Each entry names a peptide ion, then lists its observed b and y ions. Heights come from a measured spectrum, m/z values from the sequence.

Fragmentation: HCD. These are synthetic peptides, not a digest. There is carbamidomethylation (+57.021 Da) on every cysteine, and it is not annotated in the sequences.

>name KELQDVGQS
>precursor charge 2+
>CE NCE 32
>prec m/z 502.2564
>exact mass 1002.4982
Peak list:
mz:614.314 | int:100 | assignment:b(5); mz:713.383 | int:67 | assignment:b(6); mz:770.404 | int:40 | assignment:b(7); mz:106.050 | int:36 | assignment:y(1)
mz:499.287 | int:16 | assignment:b(4); mz:371.229 | int:14 | assignment:b(3); mz:898.463 | int:14 | assignment:b(8); mz:307.661 | int:12 | assignment:b(5)^2
mz:234.108 | int:10 | assignment:y(2); mz:258.145 | int:8 | assignment:b(2); mz:291.130 | int:6 | assignment:y(3); mz:250.147 | int:5 | assignment:b(4)^2
mz:390.198 | int:3 | assignment:y(4)
$$$$

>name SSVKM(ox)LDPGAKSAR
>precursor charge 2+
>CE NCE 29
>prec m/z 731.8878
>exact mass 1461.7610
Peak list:
mz:686.394 | int:100 | assignment:y(7); mz:777.381 | int:41 | assignment:b(7); mz:595.322 | int:18 | assignment:y(11)^2; mz:1061.541 | int:15 | assignment:y(10)
mz:801.421 | int:13 | assignment:y(8); mz:914.505 | int:12 | assignment:y(9); mz:644.856 | int:7 | assignment:y(12)^2; mz:402.235 | int:5 | assignment:b(4)
mz:549.270 | int:5 | assignment:b(5); mz:662.354 | int:5 | assignment:b(6); mz:531.274 | int:4 | assignment:y(10)^2; mz:175.119 | int:3 | assignment:y(1)
mz:1189.636 | int:3 | assignment:y(11); mz:333.188 | int:2 | assignment:y(3); mz:461.283 | int:2 | assignment:y(4); mz:688.372 | int:2 | assignment:y(13)^2
mz:175.071 | int:1 | assignment:b(2); mz:274.140 | int:1 | assignment:b(3); mz:1002.492 | int:1 | assignment:b(10)
$$$$

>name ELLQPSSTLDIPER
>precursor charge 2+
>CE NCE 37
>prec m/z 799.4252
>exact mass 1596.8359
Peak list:
mz:1114.574 | int:100 | assignment:y(10); mz:514.298 | int:71 | assignment:y(4); mz:243.134 | int:55 | assignment:b(2); mz:401.214 | int:35 | assignment:y(3)
mz:175.119 | int:14 | assignment:y(1); mz:1017.521 | int:11 | assignment:y(9); mz:629.325 | int:9 | assignment:y(5); mz:356.218 | int:8 | assignment:b(3)
mz:930.489 | int:8 | assignment:y(8); mz:742.409 | int:5 | assignment:y(6); mz:843.457 | int:5 | assignment:y(7); mz:1242.632 | int:5 | assignment:y(11)
mz:557.791 | int:2 | assignment:y(10)^2; mz:1355.717 | int:2 | assignment:y(12); mz:484.277 | int:1 | assignment:b(4)
$$$$

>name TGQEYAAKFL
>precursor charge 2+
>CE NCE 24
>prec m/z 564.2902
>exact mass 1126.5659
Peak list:
mz:712.403 | int:100 | assignment:y(6); mz:841.445 | int:63 | assignment:y(7); mz:279.170 | int:61 | assignment:y(2); mz:549.340 | int:43 | assignment:y(5)
mz:287.135 | int:41 | assignment:b(3); mz:407.265 | int:37 | assignment:y(3); mz:485.256 | int:36 | assignment:y(8)^2; mz:159.076 | int:35 | assignment:b(2)
mz:721.315 | int:35 | assignment:b(7); mz:416.178 | int:34 | assignment:b(4); mz:849.410 | int:33 | assignment:b(8); mz:478.302 | int:32 | assignment:y(4)
mz:996.479 | int:24 | assignment:b(9); mz:579.241 | int:23 | assignment:b(5); mz:132.102 | int:18 | assignment:y(1); mz:969.504 | int:15 | assignment:y(8)
mz:650.278 | int:14 | assignment:b(6); mz:425.209 | int:11 | assignment:b(8)^2; mz:498.743 | int:8 | assignment:b(9)^2; mz:421.226 | int:2 | assignment:y(7)^2
$$$$

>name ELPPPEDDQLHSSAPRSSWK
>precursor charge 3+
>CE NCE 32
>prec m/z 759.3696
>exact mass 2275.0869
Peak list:
mz:968.961 | int:100 | assignment:y(17)^2; mz:920.435 | int:87 | assignment:y(16)^2; mz:1017.487 | int:49 | assignment:y(18)^2; mz:1005.511 | int:28 | assignment:y(9)
mz:243.134 | int:21 | assignment:b(2); mz:636.299 | int:15 | assignment:b(11)^2; mz:571.789 | int:13 | assignment:y(10)^2; mz:918.479 | int:13 | assignment:y(8)
mz:807.387 | int:10 | assignment:y(14)^2; mz:1142.570 | int:10 | assignment:y(10); mz:147.113 | int:8 | assignment:y(1); mz:692.360 | int:8 | assignment:y(12)^2
mz:749.873 | int:8 | assignment:y(13)^2; mz:831.447 | int:5 | assignment:y(7); mz:871.908 | int:5 | assignment:y(15)^2
$$$$

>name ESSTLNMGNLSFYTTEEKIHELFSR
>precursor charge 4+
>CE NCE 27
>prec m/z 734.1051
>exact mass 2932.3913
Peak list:
mz:943.968 | int:100 | assignment:y(15)^2; mz:826.918 | int:60 | assignment:y(13)^2; mz:900.452 | int:53 | assignment:y(14)^2; mz:1086.042 | int:52 | assignment:y(18)^2
mz:745.386 | int:51 | assignment:y(12)^2; mz:724.364 | int:36 | assignment:y(18)^3; mz:806.058 | int:33 | assignment:y(20)^3; mz:768.044 | int:27 | assignment:y(19)^3
mz:1000.510 | int:24 | assignment:y(16)^2; mz:694.862 | int:20 | assignment:y(11)^2; mz:629.648 | int:12 | assignment:y(15)^3; mz:1151.562 | int:12 | assignment:y(19)^2
mz:788.405 | int:11 | assignment:y(6); mz:667.342 | int:10 | assignment:y(16)^3; mz:843.753 | int:10 | assignment:y(21)^3; mz:1057.531 | int:10 | assignment:y(17)^2
mz:217.082 | int:8 | assignment:b(2); mz:522.303 | int:7 | assignment:y(4); mz:551.614 | int:7 | assignment:y(13)^3; mz:600.637 | int:7 | assignment:y(14)^3
mz:644.338 | int:7 | assignment:y(10)^2; mz:651.346 | int:7 | assignment:y(5); mz:705.357 | int:7 | assignment:y(17)^3; mz:632.289 | int:6 | assignment:b(6)
mz:935.457 | int:6 | assignment:y(24)^3; mz:1208.584 | int:6 | assignment:y(20)^2; mz:405.162 | int:5 | assignment:b(4); mz:579.817 | int:5 | assignment:y(9)^2
mz:906.446 | int:5 | assignment:y(23)^3; mz:394.706 | int:4 | assignment:y(6)^2; mz:518.246 | int:4 | assignment:b(5); mz:877.435 | int:4 | assignment:y(22)^3
mz:409.219 | int:3 | assignment:y(3); mz:497.260 | int:3 | assignment:y(12)^3; mz:934.393 | int:3 | assignment:b(9); mz:175.119 | int:2 | assignment:y(1)
mz:262.151 | int:2 | assignment:y(2); mz:304.114 | int:2 | assignment:b(3); mz:326.177 | int:2 | assignment:y(5)^2; mz:463.577 | int:2 | assignment:y(11)^3
mz:1029.584 | int:2 | assignment:y(8); mz:1047.478 | int:2 | assignment:b(10); mz:1134.510 | int:2 | assignment:b(11); mz:451.248 | int:1 | assignment:y(7)^2
mz:1158.627 | int:1 | assignment:y(9); mz:1287.669 | int:1 | assignment:y(10); mz:1489.765 | int:1 | assignment:y(12)
$$$$

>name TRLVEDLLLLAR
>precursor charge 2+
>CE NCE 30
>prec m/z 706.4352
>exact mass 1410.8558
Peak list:
mz:714.378 | int:100 | assignment:b(6); mz:698.492 | int:95 | assignment:y(6); mz:175.119 | int:64 | assignment:y(1); mz:1154.714 | int:40 | assignment:y(10)
mz:813.519 | int:32 | assignment:y(7); mz:942.562 | int:27 | assignment:y(8); mz:1237.751 | int:26 | assignment:b(11); mz:1041.630 | int:25 | assignment:y(9)
mz:1053.630 | int:24 | assignment:b(9); mz:258.156 | int:22 | assignment:b(2); mz:940.546 | int:22 | assignment:b(8); mz:599.351 | int:20 | assignment:b(5)
mz:1166.714 | int:14 | assignment:b(10); mz:655.911 | int:13 | assignment:y(11)^2; mz:359.240 | int:11 | assignment:y(3); mz:527.319 | int:11 | assignment:b(9)^2
mz:470.777 | int:10 | assignment:b(8)^2; mz:585.408 | int:10 | assignment:y(5); mz:246.156 | int:9 | assignment:y(2); mz:472.324 | int:9 | assignment:y(4)
mz:827.462 | int:9 | assignment:b(7); mz:371.240 | int:5 | assignment:b(3); mz:470.309 | int:4 | assignment:b(4)
$$$$

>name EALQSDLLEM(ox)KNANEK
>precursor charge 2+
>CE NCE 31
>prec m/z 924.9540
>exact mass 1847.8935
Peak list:
mz:201.087 | int:100 | assignment:b(2); mz:979.451 | int:81 | assignment:y(8); mz:575.278 | int:72 | assignment:y(5); mz:1092.535 | int:71 | assignment:y(9)
mz:824.914 | int:65 | assignment:y(14)^2; mz:850.409 | int:54 | assignment:y(7); mz:314.171 | int:45 | assignment:b(3); mz:703.373 | int:45 | assignment:y(6)
mz:1407.678 | int:45 | assignment:y(12); mz:390.198 | int:39 | assignment:y(3); mz:1205.620 | int:35 | assignment:y(10); mz:704.343 | int:33 | assignment:y(12)^2
mz:768.372 | int:32 | assignment:y(13)^2; mz:461.235 | int:31 | assignment:y(4); mz:276.155 | int:27 | assignment:y(2); mz:644.289 | int:26 | assignment:b(6)
mz:860.433 | int:26 | assignment:y(15)^2; mz:1320.646 | int:24 | assignment:y(11); mz:442.230 | int:22 | assignment:b(4); mz:147.113 | int:14 | assignment:y(1)
mz:603.313 | int:12 | assignment:y(10)^2; mz:757.373 | int:11 | assignment:b(7); mz:999.499 | int:9 | assignment:b(9)
$$$$

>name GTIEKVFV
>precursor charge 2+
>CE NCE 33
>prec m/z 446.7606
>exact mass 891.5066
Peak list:
mz:621.361 | int:100 | assignment:y(5); mz:265.155 | int:52 | assignment:y(2); mz:492.318 | int:51 | assignment:y(4); mz:628.366 | int:50 | assignment:b(6)
mz:118.086 | int:47 | assignment:y(1); mz:159.076 | int:46 | assignment:b(2); mz:734.445 | int:22 | assignment:y(6); mz:367.726 | int:19 | assignment:y(6)^2
mz:401.203 | int:19 | assignment:b(4); mz:775.435 | int:13 | assignment:b(7); mz:529.298 | int:8 | assignment:b(5); mz:364.223 | int:6 | assignment:y(3)
mz:272.160 | int:3 | assignment:b(3)
$$$$

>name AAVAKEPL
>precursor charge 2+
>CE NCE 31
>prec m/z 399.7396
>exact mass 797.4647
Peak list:
mz:557.329 | int:100 | assignment:y(5); mz:229.155 | int:95 | assignment:y(2); mz:143.081 | int:76 | assignment:b(2); mz:132.102 | int:41 | assignment:y(1)
mz:656.398 | int:33 | assignment:y(6); mz:486.292 | int:31 | assignment:y(4); mz:328.703 | int:27 | assignment:y(6)^2; mz:242.150 | int:22 | assignment:b(3)
mz:358.197 | int:20 | assignment:y(3); mz:570.325 | int:17 | assignment:b(6); mz:727.435 | int:7 | assignment:y(7)
$$$$

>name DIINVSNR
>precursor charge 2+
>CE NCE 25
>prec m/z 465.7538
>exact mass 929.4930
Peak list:
mz:589.305 | int:100 | assignment:y(5); mz:702.389 | int:87 | assignment:y(6); mz:229.118 | int:60 | assignment:b(2); mz:376.194 | int:37 | assignment:y(3)
mz:351.698 | int:29 | assignment:y(6)^2; mz:475.262 | int:28 | assignment:y(4); mz:342.202 | int:11 | assignment:b(3); mz:456.245 | int:10 | assignment:b(4)
mz:555.314 | int:5 | assignment:b(5); mz:289.162 | int:3 | assignment:y(2); mz:175.119 | int:2 | assignment:y(1)
$$$$

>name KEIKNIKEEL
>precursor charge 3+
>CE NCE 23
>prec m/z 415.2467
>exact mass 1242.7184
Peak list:
mz:556.819 | int:100 | assignment:b(9)^2; mz:132.102 | int:56 | assignment:y(1); mz:558.319 | int:42 | assignment:y(9)^2; mz:518.282 | int:30 | assignment:y(4)
mz:631.366 | int:21 | assignment:y(5); mz:493.798 | int:18 | assignment:y(8)^2; mz:499.324 | int:17 | assignment:b(4); mz:371.229 | int:15 | assignment:b(3)
mz:745.409 | int:12 | assignment:y(6); mz:492.298 | int:11 | assignment:b(8)^2; mz:427.777 | int:7 | assignment:b(7)^2; mz:437.256 | int:6 | assignment:y(7)^2
mz:363.729 | int:5 | assignment:b(6)^2; mz:726.451 | int:5 | assignment:b(6); mz:250.166 | int:4 | assignment:b(4)^2; mz:258.145 | int:4 | assignment:b(2)
mz:307.187 | int:4 | assignment:b(5)^2; mz:373.208 | int:4 | assignment:y(6)^2; mz:613.367 | int:4 | assignment:b(5); mz:873.504 | int:3 | assignment:y(7)
mz:261.145 | int:2 | assignment:y(2); mz:316.187 | int:2 | assignment:y(5)^2; mz:390.187 | int:2 | assignment:y(3); mz:854.546 | int:2 | assignment:b(7)
$$$$